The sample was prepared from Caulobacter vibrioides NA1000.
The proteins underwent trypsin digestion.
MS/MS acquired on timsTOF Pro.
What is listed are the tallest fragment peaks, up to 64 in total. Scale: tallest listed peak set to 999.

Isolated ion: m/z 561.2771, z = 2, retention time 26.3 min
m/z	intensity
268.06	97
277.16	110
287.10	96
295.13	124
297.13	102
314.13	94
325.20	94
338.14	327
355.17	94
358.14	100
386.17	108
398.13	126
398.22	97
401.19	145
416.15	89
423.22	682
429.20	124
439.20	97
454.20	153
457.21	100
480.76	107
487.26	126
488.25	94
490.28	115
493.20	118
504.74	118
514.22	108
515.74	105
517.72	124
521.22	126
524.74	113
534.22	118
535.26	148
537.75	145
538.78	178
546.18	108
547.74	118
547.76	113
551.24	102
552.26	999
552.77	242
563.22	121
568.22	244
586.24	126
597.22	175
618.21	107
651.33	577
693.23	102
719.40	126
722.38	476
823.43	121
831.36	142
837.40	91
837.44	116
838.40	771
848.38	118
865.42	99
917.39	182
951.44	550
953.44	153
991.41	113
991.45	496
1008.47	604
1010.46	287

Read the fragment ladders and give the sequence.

With a charge of 2+, the precursor at m/z 561.2771 amounts to 1120.540 Da as a neutral molecule.

y series from the C-terminal end, starting value H2O + H+ (19.018):
y 423.22: +404.20 = unidentified residues
y 552.26: +129.04 = E
y 651.33: +99.07 = V
y 722.38: +71.05 = A
y 837.40: +115.02 = D
y 951.44: +114.04 = N
y 1008.47: +57.03 = G
Step from the last y ion to MH+: 113.08 = L/I

What the steps support is LGNDAVE[404.20 Da]; they leave the rest open. Mass does not tell L from I, so L stands for either.

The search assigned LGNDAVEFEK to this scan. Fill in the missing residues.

404.20 = FEK (calculated 404.206)
Whole peptide: calculated 1120.540 Da, measured 1120.540.

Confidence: very strong
Explained peaks: y4+ 552.26, y3+ 423.22, y9+ 1008.47, y5+ 651.33, y8+ 951.44, y9-NH3+ 991.45, y6+ 722.38, p-NH3++ 552.77, b5-NH3+ 454.20, y9++ 504.74, int(GNDA) 358.14, int(GND) 287.10, y7+ 837.40